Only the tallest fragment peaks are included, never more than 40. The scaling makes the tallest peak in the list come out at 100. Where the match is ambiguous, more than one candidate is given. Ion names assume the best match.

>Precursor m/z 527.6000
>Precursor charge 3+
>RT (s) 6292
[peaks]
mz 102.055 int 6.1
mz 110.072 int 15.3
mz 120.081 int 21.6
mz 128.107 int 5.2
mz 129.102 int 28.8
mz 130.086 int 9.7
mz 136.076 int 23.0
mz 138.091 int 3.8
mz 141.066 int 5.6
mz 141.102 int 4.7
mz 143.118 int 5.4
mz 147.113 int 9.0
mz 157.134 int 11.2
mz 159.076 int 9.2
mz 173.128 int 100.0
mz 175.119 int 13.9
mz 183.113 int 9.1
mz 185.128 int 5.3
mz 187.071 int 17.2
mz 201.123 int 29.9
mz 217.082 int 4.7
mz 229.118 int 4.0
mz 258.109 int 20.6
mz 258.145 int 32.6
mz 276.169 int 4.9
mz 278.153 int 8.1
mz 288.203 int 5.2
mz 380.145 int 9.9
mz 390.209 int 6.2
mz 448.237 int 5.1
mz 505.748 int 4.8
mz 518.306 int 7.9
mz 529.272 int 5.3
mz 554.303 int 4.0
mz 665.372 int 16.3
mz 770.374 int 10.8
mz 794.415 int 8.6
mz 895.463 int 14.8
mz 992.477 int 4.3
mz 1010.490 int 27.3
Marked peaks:
- y1, 175.119
- y2, 276.169
- y3, 390.209
- y4, 518.306
- y5, 665.372
- y6, 794.415
- y7, 895.463
- y7++, 448.237
- y8, 1010.490
- y8++, 505.748
- b2, 201.123
- y8-H2O, 992.477
- b2-H2O, 183.113
- a2, 173.128
- int(LA-CO), 157.134
- int(AD-CO), 159.076
- int(LA), 185.128
- int(AD), 187.071
- int(N(+0.98)T), 217.082
- int(IN(+0.98)), 229.118
- int(ADA), 258.109
- imm E, 102.055
- imm F, 120.081
Candidate peptides:
1) SLADAIN(+0.98)TEFKNTR (0.99)
Modified residues: deamidation on N7
Calculated monoisotopic mass: 1579.7842 Da
Error: -3.8 ppm
Order taken from the database: S1-L2, A3-I6

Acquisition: Organism: Homo sapiens. Nuclear protein extracts of untreated PBMCs, split into four fractions, digested and analysed by LC-MS/MS on a Q Exactive high-resolution mass spectrometer. Sample details: material: peripheral blood mononuclear cells; treatment: untreated control; extract: nuclear proteins; method: Q Exactive LC-MS/MS. These are HCD spectra.